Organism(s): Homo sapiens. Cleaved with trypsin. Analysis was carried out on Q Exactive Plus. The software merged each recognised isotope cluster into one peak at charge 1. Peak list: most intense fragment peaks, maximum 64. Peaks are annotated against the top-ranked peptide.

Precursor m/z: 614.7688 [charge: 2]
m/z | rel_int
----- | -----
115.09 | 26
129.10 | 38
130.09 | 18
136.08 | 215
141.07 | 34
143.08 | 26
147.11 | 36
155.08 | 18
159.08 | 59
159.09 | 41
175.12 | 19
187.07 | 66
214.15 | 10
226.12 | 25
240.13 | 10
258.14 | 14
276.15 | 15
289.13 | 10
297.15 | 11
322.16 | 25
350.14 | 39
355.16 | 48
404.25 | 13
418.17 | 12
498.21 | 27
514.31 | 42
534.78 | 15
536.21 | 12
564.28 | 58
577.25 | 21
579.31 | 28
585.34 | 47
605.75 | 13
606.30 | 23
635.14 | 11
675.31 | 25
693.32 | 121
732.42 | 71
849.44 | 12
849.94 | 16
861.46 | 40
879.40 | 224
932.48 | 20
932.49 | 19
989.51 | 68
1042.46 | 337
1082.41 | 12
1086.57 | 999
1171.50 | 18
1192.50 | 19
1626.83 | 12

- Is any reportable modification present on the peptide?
  Modified: yes (carbamidomethylation on C6).

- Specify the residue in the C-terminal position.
  It is lysine (K).

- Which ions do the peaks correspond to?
  129.10 (y1-H2O), 130.09 (y1-NH3), 136.08 (Imm-Y), 147.11 (y1), 159.08 (a2), 159.09 (Imm-W), 187.07 (b2), 258.14 (y2-H2O), 276.15 (y2), 289.13 (int C[Carbamidomethyl]K), 350.14 (b3), 404.25 (y3), 418.17 (int EC[Carbamidomethyl]K), 536.21 (b4), 564.28 (y4), 577.25 (y8-H2O++), 675.31 (y5-H2O), 693.32 (y5), 879.40 (y6), 1042.46 (y7), 1082.41 (b8), 1171.50 (y8)

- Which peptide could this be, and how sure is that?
  - GEYWEC[Carbamidomethyl]KEK - very strong, 99%

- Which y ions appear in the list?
  y1, y2, y3, y4, y5, y6, y7 and y8.

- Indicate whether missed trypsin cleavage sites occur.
  1, namely after K7.